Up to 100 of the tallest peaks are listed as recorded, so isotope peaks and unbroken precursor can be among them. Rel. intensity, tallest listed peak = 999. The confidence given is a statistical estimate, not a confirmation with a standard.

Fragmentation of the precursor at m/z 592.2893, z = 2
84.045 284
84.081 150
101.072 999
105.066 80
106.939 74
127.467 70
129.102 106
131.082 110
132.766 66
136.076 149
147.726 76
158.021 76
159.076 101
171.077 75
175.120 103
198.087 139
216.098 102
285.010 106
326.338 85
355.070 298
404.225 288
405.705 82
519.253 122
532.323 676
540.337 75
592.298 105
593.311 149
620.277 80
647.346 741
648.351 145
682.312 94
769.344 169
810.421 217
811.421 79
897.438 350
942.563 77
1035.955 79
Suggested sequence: not identified
Precursor neutral mass: 1182.564 Da

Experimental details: The sample was sourced from Arabidopsis thaliana. The enzyme used for digestion was trypsin. These are HCD spectra acquired on Q Exactive HF.